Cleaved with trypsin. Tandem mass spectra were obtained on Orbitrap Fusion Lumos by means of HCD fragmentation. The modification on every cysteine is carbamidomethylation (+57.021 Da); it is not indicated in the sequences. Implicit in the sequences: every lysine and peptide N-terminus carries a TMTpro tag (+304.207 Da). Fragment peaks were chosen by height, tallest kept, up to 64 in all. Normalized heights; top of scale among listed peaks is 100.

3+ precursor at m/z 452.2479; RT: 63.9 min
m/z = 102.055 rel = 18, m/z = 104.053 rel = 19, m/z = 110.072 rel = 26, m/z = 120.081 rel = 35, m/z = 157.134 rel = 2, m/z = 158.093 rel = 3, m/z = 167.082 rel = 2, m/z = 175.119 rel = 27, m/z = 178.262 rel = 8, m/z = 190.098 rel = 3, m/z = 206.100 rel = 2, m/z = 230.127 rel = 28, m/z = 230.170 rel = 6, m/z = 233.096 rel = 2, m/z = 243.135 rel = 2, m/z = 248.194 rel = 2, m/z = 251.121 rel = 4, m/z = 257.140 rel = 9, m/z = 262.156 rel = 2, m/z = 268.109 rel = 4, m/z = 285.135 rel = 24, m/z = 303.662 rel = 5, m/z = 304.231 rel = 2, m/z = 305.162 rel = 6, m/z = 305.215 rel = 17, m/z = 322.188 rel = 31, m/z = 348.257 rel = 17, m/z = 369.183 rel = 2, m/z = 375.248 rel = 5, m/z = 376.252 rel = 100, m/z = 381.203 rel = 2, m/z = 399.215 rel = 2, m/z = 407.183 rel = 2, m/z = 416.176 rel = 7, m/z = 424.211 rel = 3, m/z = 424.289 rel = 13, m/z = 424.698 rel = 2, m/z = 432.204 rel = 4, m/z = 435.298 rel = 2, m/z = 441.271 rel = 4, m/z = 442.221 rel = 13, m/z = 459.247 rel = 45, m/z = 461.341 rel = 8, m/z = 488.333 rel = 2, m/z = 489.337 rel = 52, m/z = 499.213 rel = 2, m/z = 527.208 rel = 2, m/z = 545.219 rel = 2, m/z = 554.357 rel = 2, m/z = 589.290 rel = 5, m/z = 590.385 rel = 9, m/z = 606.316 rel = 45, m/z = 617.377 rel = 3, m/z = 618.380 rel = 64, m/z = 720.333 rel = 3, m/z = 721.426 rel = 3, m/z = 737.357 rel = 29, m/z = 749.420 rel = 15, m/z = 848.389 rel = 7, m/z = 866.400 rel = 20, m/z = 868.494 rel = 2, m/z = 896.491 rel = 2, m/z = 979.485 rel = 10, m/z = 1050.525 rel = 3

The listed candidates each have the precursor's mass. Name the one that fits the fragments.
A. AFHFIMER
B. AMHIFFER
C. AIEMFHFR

The answer is C, AIEMFHFR. Matched b and y ion counts: 3 for A, 3 for B and 15 for C.

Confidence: 99%
Peak annotations: 102.055 immonium E, 104.053 immonium M, 110.072 immonium H, 120.081 immonium F, 158.093 y1-NH3+, 175.119 y1+, 230.127 y3++, 243.135 internal IE, 257.140 internal FH-CO, 285.135 internal FH, 303.662 y4++, 305.162 y2-NH3+, 305.215 intact tag, 322.188 y2+, 348.257 a1+, 369.183 y5++, 376.252 b1+, 416.176 internal MFH, 424.698 y6-H2O++, 432.204 internal FHF, 442.221 y3-NH3+, 459.247 y3+, 461.341 a2+, 489.337 b2+, 545.219 internal EMFH, 589.290 y4-NH3+, 590.385 a3+, 606.316 y4+, 618.380 b3+, 720.333 y5-NH3+, 721.426 a4+, 737.357 y5+, 749.420 b4+, 848.389 y6-H2O+, 866.400 y6+, 868.494 a5+, 896.491 b5+, 979.485 y7+